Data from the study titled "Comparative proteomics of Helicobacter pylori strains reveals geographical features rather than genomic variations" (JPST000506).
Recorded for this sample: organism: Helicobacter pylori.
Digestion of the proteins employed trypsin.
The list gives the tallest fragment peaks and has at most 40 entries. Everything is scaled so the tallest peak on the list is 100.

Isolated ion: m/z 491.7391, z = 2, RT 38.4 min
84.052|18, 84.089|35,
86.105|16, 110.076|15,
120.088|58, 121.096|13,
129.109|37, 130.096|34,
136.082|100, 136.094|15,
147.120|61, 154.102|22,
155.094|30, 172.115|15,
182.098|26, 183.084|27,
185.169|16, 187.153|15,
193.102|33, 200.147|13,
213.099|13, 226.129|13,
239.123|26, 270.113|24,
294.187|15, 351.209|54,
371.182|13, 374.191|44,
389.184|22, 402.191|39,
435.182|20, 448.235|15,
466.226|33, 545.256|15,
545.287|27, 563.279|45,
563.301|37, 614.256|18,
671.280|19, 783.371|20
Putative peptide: QAGYPN(deam)GFK (prob. 0.99)
Modified residues: deamidation on N6
Chemical formula: C45H63N11O14
Monoisotopic mass: 981.4556 Da
Mass error: +8.2 ppm
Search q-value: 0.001
Residues the ladder does not order: Q1-A2, G3-Y4, F8-K9
Peak assignments:
351.21  y(3)
563.28  y(5)
402.19  b(4)-H2O
466.23  y(4)
183.08  b(2)-NH3
239.12  b(3)-H2O
182.10  b(2)-H2O
270.11  PN(deam)G internal
389.18  AGYP internal
783.37  y(7)
671.28  b(7)-H2O
614.26  b(6)-H2O
172.12  a(2)
294.19  y(2)